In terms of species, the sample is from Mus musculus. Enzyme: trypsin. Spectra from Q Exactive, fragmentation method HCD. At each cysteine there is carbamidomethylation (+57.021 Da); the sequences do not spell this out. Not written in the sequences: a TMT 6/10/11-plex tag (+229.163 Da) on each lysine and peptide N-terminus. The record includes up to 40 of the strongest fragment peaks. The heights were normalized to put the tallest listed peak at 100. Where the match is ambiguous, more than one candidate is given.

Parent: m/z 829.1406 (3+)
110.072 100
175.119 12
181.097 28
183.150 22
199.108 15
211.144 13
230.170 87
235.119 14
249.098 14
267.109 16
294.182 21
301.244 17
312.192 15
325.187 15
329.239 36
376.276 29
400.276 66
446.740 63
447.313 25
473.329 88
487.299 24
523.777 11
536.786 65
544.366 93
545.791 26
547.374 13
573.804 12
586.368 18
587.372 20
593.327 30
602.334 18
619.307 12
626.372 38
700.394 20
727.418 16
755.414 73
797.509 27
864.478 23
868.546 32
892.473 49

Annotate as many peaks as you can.
447.313 y2 +KA, 544.366 y3 +P, 868.546 y6 +PLN, 329.239 b1 +V, 400.276 b2 +A, 626.372 b4 +PE, 755.414 b5 +E, 892.473 b6 +H, 446.740 b6²⁺, 545.791 b8²⁺ +PT, 602.334 b9²⁺ +L, 536.786 b8-H2O²⁺, 593.327 b9-H2O²⁺, 700.394 b11-H2O²⁺, 301.244 a1, 727.418 a5, 864.478 a6, 181.097 internal PT-H2O, 183.150 internal PL-CO, 199.108 internal PT, 211.144 internal PL, 235.119 internal HP, 249.098 internal EH-H2O, 267.109 internal EH, 294.182 internal PTL-H2O, 312.192 internal PTL, 325.187 internal PLN, 110.072 imm. H, 230.170 whole tag

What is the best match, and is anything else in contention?
VAPEEHPTLLTEAPLNPKA [confident]

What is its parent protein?
Actin, alpha skeletal muscle (Acta1, P68134), residues 98 to 116; it is shared, with other genes numbering 4.

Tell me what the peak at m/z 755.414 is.
m/z 755.414 corresponds to b5, i.e. the first 5 residues (VAPEE), charge 1+.